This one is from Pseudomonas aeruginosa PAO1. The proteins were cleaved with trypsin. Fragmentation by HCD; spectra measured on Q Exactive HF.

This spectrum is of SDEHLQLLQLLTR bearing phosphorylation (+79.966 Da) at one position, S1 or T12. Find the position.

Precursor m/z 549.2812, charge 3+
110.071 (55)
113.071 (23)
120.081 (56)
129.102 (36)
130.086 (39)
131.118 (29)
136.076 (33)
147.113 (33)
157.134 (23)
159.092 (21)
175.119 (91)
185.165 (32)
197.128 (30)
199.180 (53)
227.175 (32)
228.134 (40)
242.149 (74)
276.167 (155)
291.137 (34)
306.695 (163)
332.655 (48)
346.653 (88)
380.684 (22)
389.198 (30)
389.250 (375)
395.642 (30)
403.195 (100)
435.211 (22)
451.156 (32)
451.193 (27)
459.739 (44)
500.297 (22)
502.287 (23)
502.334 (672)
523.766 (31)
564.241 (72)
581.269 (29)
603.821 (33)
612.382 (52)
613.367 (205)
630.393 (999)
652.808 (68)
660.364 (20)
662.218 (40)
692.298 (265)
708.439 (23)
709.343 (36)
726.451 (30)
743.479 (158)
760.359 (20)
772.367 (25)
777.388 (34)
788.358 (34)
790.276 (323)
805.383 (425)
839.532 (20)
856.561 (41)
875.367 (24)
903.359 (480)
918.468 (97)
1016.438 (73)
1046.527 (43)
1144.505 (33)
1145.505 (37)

The modification lies on S1, hence S(+79.97)DEHLQLLQLLTR. y4 at 502.334, y5 at 630.393 and b7 at 903.359 can be matched with the modification on S1, but not with it on T12.

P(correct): 0.99
Fragment assignments: y1 175.119 | y2 276.167 | y3 389.250 | y4 502.334 | y5 630.393 | y6 743.479 | y7 856.561 | b5 662.218 | b6 790.276 | b6²⁺ 395.642 | b7 903.359 | b8 1016.438 | b9 1144.505 | y5-H2O 612.382 | y5-NH3 613.367 | y5-H2O²⁺ 306.695 | y6-NH3 726.451 | y7-NH3 839.532 | b4-H3PO4 451.156 | b5-H3PO4 564.241 | b6-H3PO4 692.298 | b6-H3PO4²⁺ 346.653 | b7-H3PO4 805.383 | b7-H3PO4²⁺ 403.195 | b8-H3PO4 918.468 | b8-H3PO4²⁺ 459.739 | b9-H3PO4 1046.527 | b9-H3PO4²⁺ 523.766 | a7 875.367 | int(LL-CO) 199.180 | int(LL) 227.175 | int(LQ) 242.149 | imm(H) 110.071 | b9 13C 1145.505